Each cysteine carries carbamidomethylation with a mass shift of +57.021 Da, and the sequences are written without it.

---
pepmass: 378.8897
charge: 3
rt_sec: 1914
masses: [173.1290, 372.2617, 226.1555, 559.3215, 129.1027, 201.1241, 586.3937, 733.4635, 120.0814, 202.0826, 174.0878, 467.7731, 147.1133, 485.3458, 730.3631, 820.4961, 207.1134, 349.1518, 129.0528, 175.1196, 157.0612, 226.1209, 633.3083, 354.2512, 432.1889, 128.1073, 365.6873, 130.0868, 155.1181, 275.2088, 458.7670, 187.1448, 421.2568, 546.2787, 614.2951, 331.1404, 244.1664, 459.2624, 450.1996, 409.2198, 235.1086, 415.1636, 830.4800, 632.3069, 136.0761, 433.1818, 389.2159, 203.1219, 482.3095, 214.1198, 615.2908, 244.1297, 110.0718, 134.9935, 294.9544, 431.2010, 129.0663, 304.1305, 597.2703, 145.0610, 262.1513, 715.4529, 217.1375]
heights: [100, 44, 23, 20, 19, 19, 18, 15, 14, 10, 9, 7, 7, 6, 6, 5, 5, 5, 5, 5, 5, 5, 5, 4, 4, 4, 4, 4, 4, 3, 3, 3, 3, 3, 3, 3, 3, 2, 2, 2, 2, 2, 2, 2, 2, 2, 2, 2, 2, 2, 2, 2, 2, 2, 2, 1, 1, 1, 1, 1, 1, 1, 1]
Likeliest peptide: TVNSFTIPKK
Match probability: 99%
PTMs: none | Calculated mass: 1133.6445 Da | Error: +2.5 ppm | Backbone bonds with an ion: 8 of 9 | Species: Homo sapiens | Observed mass: 1133.647 Da
Peak assignments: 173.1290 a2, 372.2617 y3, 226.1555 int PK, 129.1027 y1-H2O, 201.1241 b2, 586.3937 y5, 733.4635 y6, 120.0814 Imm-F, 202.0826 int NS, 174.0878 int NS-CO, 467.7731 y8^2+, 147.1133 y1, 485.3458 y4, 820.4961 y7, 207.1134 int SF-CO, 349.1518 int NSF, 354.2512 y3-H2O, 130.0868 y1-NH3, 275.2088 y2, 458.7670 y8-H2O^2+, 331.1404 int NSF-H2O, 459.2624 y8-NH3^2+, 450.1996 int NSFT, 235.1086 int SF, 632.3069 b6-H2O, 214.1198 int VN, 715.4529 y6-H2O

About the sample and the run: Organism: Homo sapiens. Digestion enzyme: trypsin. The fragments were produced by HCD.